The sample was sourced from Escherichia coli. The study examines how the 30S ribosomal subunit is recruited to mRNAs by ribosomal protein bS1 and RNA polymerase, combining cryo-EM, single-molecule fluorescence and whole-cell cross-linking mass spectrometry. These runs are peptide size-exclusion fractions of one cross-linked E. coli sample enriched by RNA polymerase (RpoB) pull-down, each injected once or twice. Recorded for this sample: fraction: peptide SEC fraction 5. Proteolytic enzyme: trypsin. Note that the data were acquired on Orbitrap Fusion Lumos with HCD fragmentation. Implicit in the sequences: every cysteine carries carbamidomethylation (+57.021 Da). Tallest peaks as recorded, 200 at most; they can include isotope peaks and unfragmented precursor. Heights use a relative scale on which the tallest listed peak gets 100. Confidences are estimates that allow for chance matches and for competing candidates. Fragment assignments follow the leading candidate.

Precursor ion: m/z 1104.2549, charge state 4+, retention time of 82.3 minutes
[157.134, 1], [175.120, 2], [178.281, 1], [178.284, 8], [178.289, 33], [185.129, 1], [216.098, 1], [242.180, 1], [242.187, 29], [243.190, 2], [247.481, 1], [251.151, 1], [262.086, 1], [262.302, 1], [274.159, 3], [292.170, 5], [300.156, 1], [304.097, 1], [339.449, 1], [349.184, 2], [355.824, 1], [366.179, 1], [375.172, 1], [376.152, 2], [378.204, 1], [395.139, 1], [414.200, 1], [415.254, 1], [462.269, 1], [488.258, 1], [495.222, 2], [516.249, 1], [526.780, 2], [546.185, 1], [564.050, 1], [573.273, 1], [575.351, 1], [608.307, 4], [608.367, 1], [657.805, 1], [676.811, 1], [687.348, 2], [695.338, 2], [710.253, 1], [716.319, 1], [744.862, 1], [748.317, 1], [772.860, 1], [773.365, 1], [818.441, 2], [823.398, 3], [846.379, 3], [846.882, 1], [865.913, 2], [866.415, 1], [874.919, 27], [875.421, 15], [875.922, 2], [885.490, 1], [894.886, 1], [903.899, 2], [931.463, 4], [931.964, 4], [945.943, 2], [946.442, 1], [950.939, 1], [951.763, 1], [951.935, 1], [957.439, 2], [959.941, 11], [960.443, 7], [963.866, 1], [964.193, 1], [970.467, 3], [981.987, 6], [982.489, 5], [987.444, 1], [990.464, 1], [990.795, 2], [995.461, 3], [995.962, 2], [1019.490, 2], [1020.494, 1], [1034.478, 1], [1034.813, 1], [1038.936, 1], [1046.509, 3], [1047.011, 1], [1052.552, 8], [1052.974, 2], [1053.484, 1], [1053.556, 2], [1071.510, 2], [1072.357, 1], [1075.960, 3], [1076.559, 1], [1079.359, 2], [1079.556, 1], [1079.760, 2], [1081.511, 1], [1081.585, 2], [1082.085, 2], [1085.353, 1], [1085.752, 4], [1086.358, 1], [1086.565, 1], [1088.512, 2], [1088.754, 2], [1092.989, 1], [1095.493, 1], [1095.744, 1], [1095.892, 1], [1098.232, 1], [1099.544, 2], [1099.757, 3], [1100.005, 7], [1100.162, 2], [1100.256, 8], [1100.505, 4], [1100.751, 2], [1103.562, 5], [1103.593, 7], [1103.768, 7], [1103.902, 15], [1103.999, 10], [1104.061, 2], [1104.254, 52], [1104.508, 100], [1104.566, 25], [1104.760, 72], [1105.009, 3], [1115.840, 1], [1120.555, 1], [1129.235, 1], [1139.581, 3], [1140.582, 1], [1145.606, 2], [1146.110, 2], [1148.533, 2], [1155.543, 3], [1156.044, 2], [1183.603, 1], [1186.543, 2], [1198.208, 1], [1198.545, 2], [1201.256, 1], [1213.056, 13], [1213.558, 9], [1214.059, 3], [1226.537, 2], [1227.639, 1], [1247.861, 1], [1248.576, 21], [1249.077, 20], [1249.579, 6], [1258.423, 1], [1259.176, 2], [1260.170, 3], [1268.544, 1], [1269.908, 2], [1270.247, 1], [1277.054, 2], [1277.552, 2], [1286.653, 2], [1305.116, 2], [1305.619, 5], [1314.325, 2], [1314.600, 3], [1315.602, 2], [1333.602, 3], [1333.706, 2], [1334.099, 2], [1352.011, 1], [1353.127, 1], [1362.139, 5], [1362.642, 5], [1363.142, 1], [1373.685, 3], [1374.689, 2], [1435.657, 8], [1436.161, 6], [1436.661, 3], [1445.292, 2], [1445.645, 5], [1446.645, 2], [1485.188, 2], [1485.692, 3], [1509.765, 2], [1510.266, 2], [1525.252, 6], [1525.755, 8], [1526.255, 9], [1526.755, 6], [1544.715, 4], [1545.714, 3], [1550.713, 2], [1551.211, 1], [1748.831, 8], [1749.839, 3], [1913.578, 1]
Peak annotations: 157.134 int. LA-CO, 175.120 y1+, 185.129 int. LA, 216.098 int. SQ, 251.151 b2+, 262.086 int. M(ox)N, 300.156 int. LAD, 349.184 y3+, 366.179 b3+, 375.172 int. M(ox)NL, 376.152 int. PYD, 414.200 int. NLAD, 462.269 y4+, 495.222 b4+, 526.780 y9++, 575.351 y5+, 608.307 b5+, 657.805 b11++, 687.348 y12++, 695.338 b6+, 744.862 y13++, 772.860 b13++, 773.365 b13++ M+1, 818.441 y7+, 823.398 b7+, 846.379 b14++, 846.882 b14++ M+1, 865.913 y15-H2O++, 866.415 y15-H2O++ M+1, 874.919 y15++, 875.421 y15++ M+1, 875.922 y15++ M+2, 894.886 b15-NH3++, 931.463 y16++, 931.964 y16++ M+1, 950.939 b16-H2O++, 957.439 y24+++, 959.941 b16++, 960.443 b16++ M+1, 970.467 b8+, 981.987 y17++, 982.489 y17++ M+1, 990.464 y25+++, 990.795 y25+++ M+1, 995.461 b17++, 995.962 b17++ M+1, 1046.509 y18++, 1047.011 y18++ M+1, 1052.552 y9+, 1052.974 b18++, 1053.484 b18++ M+1, 1053.556 y9+ M+1, 1071.510 b9+, 1099.757 prec-H2O++++, 1100.005 prec-NH3++++, 1100.256 prec-NH3++++ M+1, 1100.505 prec-NH3++++ M+2, 1100.751 prec-NH3++++ M+3, 1104.254 prec++++, 1104.508 prec++++ M+1, 1104.760 prec++++ M+2, 1105.009 prec++++ M+3, 1139.581 y10+, 1140.582 y10+ M+1, 1155.543 y19++, 1156.044 y19++ M+1, 1186.543 b10+, 1213.056 y20++, 1213.558 y20++ M+1, 1214.059 y20++ M+2, 1226.537 b20++, 1248.576 y21++, 1249.077 y21++ M+1, 1249.579 y21++ M+2, 1268.544 b21-NH3++, 1277.054 b21++, 1277.552 b21++ M+1, 1286.653 y11+, 1305.116 y22++, 1314.600 b11+, 1315.602 b11+ M+1, 1333.602 b22++, 1334.099 b22++ M+1, 1353.127 y23-H2O++, 1362.139 y23++, 1362.642 y23++ M+1, 1363.142 y23++ M+2, 1373.685 y12+, 1374.689 y12+ M+1, 1435.657 y24++, 1436.161 y24++ M+1, 1436.661 y24++ M+2, 1445.645 b12+, 1446.645 b12+ M+1, 1485.188 y25++, 1485.692 y25++ M+1, 1544.715 b13+, 1545.714 b13+ M+1, 1550.713 y26++, 1551.211 y26++ M+1, 1748.831 y15+, 1749.839 y15+ M+1
Suggested sequence: LHDEISQFTDQMVM(ox)NLADW(diox)ETLPYDSFSPHQDIISSR - good
Modified residues: oxidation on M14 and dioxidation on W19 | Formula: C192H285N49O67S2 | Mass error: +1.4 ppm | Share of listed intensity explained: 67% | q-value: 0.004 | Protein match: Transcription-repair-coupling factor (mfd, P30958)